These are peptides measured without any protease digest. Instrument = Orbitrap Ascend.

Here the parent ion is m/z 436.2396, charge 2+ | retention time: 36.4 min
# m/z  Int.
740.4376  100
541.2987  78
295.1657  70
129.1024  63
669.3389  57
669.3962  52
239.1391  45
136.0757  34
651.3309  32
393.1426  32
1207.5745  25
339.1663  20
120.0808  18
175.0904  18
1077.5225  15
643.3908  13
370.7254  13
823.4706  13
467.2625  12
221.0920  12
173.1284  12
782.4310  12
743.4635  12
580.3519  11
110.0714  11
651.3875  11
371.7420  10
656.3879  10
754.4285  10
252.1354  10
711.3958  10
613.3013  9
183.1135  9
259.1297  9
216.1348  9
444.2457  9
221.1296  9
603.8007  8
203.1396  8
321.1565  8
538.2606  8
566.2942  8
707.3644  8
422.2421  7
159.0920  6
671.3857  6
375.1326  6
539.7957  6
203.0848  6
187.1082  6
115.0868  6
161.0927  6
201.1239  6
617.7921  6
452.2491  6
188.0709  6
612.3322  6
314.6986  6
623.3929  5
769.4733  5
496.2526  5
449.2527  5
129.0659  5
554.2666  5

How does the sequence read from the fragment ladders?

Charge 2+ and m/z 436.2396 put the neutral mass of the precursor at 870.465 Da.

The y series goes from the C-terminus, and its starting value is water plus a proton (19.018):
y2 203.1396: +184.1218 = a gap (could be A + L/I, in either order)
y(n) 444.2457: +241.1061 = residues left unassigned
y(n) 541.2987: +97.0530 = P
y(n) 669.3962: +128.0975 = K
y(n) 740.4376: +71.0414 = A
From: last y ion; to: whole peptide (MH+); difference: 131.03 = M

b series, read from the N-terminus, beginning at a proton (1.007):
b2 203.0848: +202.0775 = a gap (could be A + M, or C + V, or D + S, or T + T, in either order)
b(n) 669.3389: +466.2541 = residues left unassigned
b(n) 782.4310: +113.0921 = L/I
Taking water and the last b ion from MH+ leaves 71.03 = A

Together the steps give MAKP[gap 241.1061]LA, with each open stretch written as its mass. L = Leu or Ile.

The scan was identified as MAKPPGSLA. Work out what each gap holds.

241.1061 = PGS (calculated 241.106)
Its calculated mass is 870.463 Da, and the precursor gives 870.465.

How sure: 0.99
Fragment assignments: 175.0904 a2, 203.0848 b2, 203.1396 y2, 252.1354 internal PPG, 339.1663 internal PPGS, 370.7254 y8²⁺, 444.2457 y5, 452.2491 internal PPGSL, 541.2987 y6, 651.3309 b7-H2O, 651.3875 y7-H2O, 669.3389 b7, 669.3962 y7, 740.4376 y8, 754.4285 a8, 782.4310 b8